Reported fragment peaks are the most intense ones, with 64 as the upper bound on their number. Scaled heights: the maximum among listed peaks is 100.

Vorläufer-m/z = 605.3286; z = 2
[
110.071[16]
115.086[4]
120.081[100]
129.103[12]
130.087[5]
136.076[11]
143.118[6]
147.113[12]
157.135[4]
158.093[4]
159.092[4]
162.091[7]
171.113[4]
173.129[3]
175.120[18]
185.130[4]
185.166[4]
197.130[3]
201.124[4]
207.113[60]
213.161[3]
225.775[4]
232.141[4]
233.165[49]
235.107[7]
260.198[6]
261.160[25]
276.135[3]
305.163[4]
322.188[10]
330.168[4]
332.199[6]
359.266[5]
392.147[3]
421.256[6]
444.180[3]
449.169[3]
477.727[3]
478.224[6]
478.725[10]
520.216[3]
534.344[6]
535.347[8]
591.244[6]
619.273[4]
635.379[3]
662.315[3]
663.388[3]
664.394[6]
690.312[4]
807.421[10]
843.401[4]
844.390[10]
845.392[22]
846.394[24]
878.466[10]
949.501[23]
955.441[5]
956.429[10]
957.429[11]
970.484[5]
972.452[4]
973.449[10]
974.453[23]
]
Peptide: FLAAGDEFVIK (prob. 0.99)
Modifications: none
Calculated monoisotopic mass: 1208.6441 Da
Mass error: -1.2 ppm
Intensity explained: 41%
Neutral mass: 1208.643 Da
Stretches of unproven order: F1-L2, G5-D6, E7-F8
Identified fragments:
120.081	imm F
129.103	y1-H2O
130.087	y1-NH3
147.113	y1
233.165	a2
260.198	y2
261.160	b2
332.199	b3
359.266	y3
392.147	int(DEF)
449.169	int(GDEF)
635.379	y5
807.421	y7
878.466	y8
949.501	y9

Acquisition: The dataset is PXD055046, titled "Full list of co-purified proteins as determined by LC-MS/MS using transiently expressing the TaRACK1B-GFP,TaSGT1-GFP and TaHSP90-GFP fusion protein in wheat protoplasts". The analysed material came from Triticum aestivum. The peptides result from digestion with trypsin. Frag. method: HCD.